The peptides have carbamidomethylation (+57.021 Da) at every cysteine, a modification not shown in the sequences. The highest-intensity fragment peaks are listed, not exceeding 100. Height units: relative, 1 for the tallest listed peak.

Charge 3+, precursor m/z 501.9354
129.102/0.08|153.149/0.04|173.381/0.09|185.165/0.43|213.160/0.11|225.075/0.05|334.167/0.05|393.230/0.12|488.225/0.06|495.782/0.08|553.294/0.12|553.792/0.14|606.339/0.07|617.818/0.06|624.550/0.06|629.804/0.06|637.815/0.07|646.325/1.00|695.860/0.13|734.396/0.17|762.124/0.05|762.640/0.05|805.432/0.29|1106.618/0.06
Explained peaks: y(12)²⁺ 646.33, a(2) 185.17, y(7) 805.43, y(6) 734.40, y(10)²⁺+i 553.79, y(13)²⁺ 695.86, y(10)²⁺ 553.29, b(2) 213.16, y(9)²⁺ 495.78, y(5) 606.34, y(12)-NH3²⁺ 637.82, y(11)²⁺ 617.82
Top hit: LVGEDGKAQLFNGR [high]
Calculated mass: 1502.7841 Da
Mass error: +0.2 ppm
Backbone bonds with an ion: 8 of 13
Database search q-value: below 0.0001
Protein match: DNA-directed RNA polymerase subunit beta (rpoB, A0A0D8FWV3)

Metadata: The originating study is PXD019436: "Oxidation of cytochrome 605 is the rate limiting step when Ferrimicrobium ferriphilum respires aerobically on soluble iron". The sample analysed here came from Ferrimicrobium acidiphilum DSM 19497. Cells lysed in 1% SDS with sonication, reduced with TCEP, alkylated with iodoacetamide, chloroform-methanol precipitated, trypsin digested, SepPak cleaned, basic reverse phase fractionated into 12 fractions; nano C18 LC on Orbitrap Fusion, DDA HCD. The sample: strain: DSM 19497; material: cells. The peptides result from digestion with trypsin. Setup: Orbitrap Fusion, HCD.